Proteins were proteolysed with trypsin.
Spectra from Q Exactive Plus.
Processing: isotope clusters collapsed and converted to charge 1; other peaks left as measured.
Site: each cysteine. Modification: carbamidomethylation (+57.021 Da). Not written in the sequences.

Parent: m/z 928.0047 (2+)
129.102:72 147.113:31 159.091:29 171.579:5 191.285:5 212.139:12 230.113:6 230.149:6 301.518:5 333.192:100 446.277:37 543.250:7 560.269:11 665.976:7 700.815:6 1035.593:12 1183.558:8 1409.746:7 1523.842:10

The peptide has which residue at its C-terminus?
Lysine [K].

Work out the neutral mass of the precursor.
1853.995 Da, the result of (m/z minus 1.00728) times 2.

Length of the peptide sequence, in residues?
The peptide is 15 residues long.

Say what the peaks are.
129.10 y1-H2O, 147.11 y1, 159.09 imm. W, 212.14 b2-H2O, 230.11 internal TQ, 230.15 b2, 333.19 y2, 446.28 y3, 543.25 b5-NH3, 560.27 b5, 1035.59 y8, 1183.56 b10, 1409.75 b12

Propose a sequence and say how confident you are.
KTQSDFIESFLLLWK, probability 99%

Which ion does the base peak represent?
It is y2 at m/z 333.192: the last 2 residues (WK), charge 1+.

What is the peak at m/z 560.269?
m/z: 560.269 | Ion: b5 | Description: the first 5 residues (KTQSD), charge 1+

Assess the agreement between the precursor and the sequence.
Calculated m/z 928.0036 implies an error of +1.1 ppm.

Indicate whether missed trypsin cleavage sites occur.
Missed cleavage count: 1; located after K1.